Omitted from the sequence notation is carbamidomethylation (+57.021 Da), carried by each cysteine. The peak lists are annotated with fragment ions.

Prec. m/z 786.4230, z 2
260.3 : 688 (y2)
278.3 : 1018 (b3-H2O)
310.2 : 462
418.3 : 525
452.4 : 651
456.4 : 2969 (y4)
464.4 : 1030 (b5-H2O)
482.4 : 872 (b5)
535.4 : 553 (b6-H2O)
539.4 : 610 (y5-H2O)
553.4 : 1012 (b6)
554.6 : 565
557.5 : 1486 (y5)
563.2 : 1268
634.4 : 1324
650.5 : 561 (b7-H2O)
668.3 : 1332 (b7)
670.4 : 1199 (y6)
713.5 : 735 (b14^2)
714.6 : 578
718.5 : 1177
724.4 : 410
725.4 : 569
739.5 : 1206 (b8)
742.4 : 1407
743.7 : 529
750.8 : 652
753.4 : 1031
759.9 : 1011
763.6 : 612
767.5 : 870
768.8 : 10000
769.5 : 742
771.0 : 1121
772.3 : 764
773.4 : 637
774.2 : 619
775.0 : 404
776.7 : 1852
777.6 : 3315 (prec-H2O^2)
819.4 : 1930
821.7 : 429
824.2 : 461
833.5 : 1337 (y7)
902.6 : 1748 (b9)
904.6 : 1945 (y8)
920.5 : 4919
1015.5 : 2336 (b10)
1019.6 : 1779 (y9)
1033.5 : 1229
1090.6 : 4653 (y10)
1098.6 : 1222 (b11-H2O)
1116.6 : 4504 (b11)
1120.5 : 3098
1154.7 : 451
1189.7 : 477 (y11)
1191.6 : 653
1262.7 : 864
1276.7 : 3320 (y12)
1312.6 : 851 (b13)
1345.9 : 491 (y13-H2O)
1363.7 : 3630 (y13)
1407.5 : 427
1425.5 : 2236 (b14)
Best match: AHSSVADAYLTPVIK (99%)
Chemical formula: C71H114N18O22 | Matched intensity: 53% | Species: Saccharomyces cerevisiae | Observed mass: 1570.831 Da | Stretches of unproven order: A1-H2, P12-V13

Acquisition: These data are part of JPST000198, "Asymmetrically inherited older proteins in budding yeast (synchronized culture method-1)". The biological source of the sample is Saccharomyces cerevisiae. Recorded for this sample: material: mother cells; treatment: alpha-factor synchronization; time: one cell cycle after G1 release; fraction: fraction 16. The protease here was trypsin. The spectra were recorded on LTQ Orbitrap. MS2 resolution: low (0.5 m/z tolerance).